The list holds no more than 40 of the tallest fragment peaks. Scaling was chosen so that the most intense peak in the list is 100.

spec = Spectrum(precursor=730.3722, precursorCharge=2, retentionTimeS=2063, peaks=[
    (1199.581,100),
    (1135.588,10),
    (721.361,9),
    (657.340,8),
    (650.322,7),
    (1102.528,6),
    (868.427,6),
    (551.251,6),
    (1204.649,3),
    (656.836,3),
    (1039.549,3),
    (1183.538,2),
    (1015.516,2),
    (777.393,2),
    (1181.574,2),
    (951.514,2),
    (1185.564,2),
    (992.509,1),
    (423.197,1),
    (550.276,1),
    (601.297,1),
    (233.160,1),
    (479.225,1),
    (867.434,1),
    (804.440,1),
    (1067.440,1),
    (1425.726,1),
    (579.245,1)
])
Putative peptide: FLPSFFAVQEM(ox)K (prob. 99%)
Modified residues: oxidation on M11
Theoretical neutral mass: 1458.7217 Da
Measured neutral mass: 1458.730 Da
Peak identities: 423.197 = y3 | 551.251 = y4 | 650.322 = y5 | 656.836 = y11++ | 721.361 = y6 | 868.427 = y7 | 1102.528 = y9 | 1135.588 = y10-CH4SO | 1181.574 = y10-H2O | 1199.581 = y10

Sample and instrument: This sample is of Phytophthora nicotianae origin. Sample conditions: material: zoospore flagella membrane fraction; time: zoospore stage; medium: V8 liquid medium, then 2% water agar for 7 days, zoospores released in water; extract: membrane-enriched (Mem-PER), SDS-PAGE gel band in-gel tryptic digest. Digested with trypsin. Instrument | timsTOF Pro.